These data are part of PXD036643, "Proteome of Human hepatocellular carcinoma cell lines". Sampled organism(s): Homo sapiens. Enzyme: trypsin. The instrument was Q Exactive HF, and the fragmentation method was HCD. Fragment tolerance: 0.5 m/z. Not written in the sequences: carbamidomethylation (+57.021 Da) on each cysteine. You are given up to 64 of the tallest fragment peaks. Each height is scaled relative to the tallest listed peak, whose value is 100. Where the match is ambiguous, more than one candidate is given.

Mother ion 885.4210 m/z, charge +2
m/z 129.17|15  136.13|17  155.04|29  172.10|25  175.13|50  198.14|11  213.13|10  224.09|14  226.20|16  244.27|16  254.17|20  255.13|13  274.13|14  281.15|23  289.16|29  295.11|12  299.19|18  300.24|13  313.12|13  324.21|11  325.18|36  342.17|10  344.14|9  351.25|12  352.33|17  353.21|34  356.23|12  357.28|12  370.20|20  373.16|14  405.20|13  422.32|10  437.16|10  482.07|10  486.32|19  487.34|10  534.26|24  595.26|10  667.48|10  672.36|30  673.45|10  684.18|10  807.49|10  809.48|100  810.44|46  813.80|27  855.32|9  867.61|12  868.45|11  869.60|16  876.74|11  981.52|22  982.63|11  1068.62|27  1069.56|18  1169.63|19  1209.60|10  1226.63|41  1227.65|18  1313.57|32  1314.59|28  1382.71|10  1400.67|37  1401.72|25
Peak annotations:
- 175.13: y1
- 224.09: b3-H2O
- 274.13: y2
- 281.15: b4-H2O
- 299.19: b4
- 342.17: a5
- 356.23: y3-NH3
- 370.20: b5
- 373.16: y3
- 486.32: y4
- 672.36: y6
- 673.45: y6 isotope
- 809.48: y7
- 810.44: y7 isotope
- 981.52: y9
- 982.63: y9 isotope
- 1068.62: y10
- 1069.56: y10 isotope
- 1169.63: y11
- 1209.60: y12-NH3
- 1226.63: y12
- 1227.65: y12 isotope
- 1313.57: y13
- 1314.59: y13 isotope
- 1382.71: y14-H2O
- 1400.67: y14
- 1401.72: y14 isotope
Leading candidate: SGPGASSGTSGDHGELVVR - 99%
Molecular formula: C71H116N24O29
Precursor mass error: -3.7 ppm
Bond coverage: 13 of 18
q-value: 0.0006
Protein: Elongation factor 1-delta (EEF1D, P29692)
Stretches of unproven order: S1-G4, G11-D12, G14-E15